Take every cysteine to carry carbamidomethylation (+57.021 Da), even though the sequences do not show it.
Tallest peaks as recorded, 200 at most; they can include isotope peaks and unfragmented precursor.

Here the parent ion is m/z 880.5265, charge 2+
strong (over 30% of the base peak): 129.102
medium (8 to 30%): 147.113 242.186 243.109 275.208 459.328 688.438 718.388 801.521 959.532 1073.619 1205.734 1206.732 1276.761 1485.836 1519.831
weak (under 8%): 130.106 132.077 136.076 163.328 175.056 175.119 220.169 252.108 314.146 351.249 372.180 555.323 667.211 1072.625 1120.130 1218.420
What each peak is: 129.102 [y1-H2O]; 130.106 [y1-H2O+i]; 136.076 [immonium Y]; 147.113 [y1]; 242.186 [b2]; 243.109 [internal-NQ]; 275.208 [y2]; 314.146 [internal-NQA]; 459.328 [y4]; 555.323 [b5]; 688.438 [y6]; 718.388 [b6]; 801.521 [y7]; 959.532 [b8]; 1072.625 [b9]; 1205.734 [y10]; 1206.732 [y10+i]; 1276.761 [y11]; 1485.836 [b13]
Top candidate: KLNQAYQILQTALKK
Assignment confidence: about even
Other contenders: KINQAYQILQTALKK, about even
These differ only by I and L, which have the same mass.
Measured neutral mass: 1759.038 Da

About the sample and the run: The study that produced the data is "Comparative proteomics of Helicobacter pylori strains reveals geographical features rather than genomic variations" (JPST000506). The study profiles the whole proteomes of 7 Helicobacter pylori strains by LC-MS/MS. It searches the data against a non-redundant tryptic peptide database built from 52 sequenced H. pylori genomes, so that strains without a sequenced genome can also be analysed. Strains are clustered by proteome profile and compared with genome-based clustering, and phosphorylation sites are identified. Sample details: organism: Helicobacter pylori. Proteolytic enzyme: trypsin.